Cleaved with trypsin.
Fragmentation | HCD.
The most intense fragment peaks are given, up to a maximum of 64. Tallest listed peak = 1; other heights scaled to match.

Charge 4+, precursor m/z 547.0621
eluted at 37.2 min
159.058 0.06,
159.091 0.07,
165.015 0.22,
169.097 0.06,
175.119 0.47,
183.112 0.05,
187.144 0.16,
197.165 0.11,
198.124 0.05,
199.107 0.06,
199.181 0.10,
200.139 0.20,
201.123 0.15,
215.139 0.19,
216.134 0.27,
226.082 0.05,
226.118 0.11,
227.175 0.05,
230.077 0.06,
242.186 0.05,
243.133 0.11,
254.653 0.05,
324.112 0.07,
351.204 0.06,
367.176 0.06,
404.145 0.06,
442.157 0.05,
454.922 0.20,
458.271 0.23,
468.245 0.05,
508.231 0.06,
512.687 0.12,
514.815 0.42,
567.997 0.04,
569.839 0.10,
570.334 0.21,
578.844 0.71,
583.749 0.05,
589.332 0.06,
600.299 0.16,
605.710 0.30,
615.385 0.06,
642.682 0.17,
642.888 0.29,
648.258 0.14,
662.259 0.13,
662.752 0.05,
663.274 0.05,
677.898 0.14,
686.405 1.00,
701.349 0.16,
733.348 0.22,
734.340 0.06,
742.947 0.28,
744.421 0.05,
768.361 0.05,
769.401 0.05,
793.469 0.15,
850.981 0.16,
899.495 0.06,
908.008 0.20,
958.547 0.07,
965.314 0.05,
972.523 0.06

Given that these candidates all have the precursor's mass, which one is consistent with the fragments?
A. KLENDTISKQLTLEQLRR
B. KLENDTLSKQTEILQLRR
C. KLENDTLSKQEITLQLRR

It's A: KLENDTISKQLTLEQLRR. b and y ions matched: 15 for A, 13 for B and 13 for C.

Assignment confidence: 99%
Marked peaks: y1+ +R = 175.119; y5++ = 351.204; y7++ +TL = 458.271; y8++ +L = 514.815; y9++ +Q = 578.844; y10++ +K = 642.888; y11++ +S = 686.405; y12++ +I = 742.947; y13++ +T = 793.469; y14++ +D = 850.981; y15++ +N = 908.008; y16++ +E = 972.523; b2+ +KL = 242.186; b5+ +END = 600.299; b6+ +T = 701.349; y9-H2O++ = 569.839; y9-NH3++ = 570.334; y11-NH3++ = 677.898; y15-NH3++ = 899.495; b4-NH3+ = 468.245; int(IS-H2O) = 183.112; int(TI-CO) = 187.144; int(SK-H2O) = 198.124; int(IS) = 201.123; int(TI) = 215.139; int(SK) = 216.134; int(ND) = 230.077; int(LE) = 243.133